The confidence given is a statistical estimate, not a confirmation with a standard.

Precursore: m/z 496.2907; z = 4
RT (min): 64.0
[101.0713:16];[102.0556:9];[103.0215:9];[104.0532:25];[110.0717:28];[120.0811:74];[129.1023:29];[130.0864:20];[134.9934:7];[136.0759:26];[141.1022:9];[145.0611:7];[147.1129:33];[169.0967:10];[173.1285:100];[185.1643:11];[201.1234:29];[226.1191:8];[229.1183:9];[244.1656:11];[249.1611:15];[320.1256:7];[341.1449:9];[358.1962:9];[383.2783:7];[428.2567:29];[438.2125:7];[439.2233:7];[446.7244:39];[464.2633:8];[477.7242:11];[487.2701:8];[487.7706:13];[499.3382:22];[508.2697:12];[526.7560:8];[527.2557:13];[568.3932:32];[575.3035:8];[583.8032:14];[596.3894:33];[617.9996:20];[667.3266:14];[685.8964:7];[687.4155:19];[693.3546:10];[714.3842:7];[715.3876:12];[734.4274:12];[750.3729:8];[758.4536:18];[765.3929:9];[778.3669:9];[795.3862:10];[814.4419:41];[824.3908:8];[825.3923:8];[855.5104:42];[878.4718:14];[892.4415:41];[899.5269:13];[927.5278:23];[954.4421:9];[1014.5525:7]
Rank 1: TVSERITLNLPASTPVRK
Estimated confidence: 0.90
Other candidates: -
Modifications: none; Error: +0.8 ppm; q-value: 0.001; From protein: Ubiquitin carboxyl-terminal hydrolase 47 (Usp47, Q8BY87); Residues: 55-72; Taxon: Mus musculus
Assigned peaks:
102.06  imm. E
129.10  y1-H2O
130.09  y1-NH3
147.11  y1
173.13  a2
201.12  b2
428.26  y8++
499.34  y4
687.42  y6
758.45  y7
855.51  y8
1014.55  b9

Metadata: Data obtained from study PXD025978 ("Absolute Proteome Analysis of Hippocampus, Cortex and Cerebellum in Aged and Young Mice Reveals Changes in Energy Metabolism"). Source species: Mus musculus. Experimental condition: strain: C57BL/10J; extract: SDS lysate, MED FASP LysC and trypsin digest. Cleaved with trypsin. Recorded with HCD fragmentation (instrument: Q Exactive HF).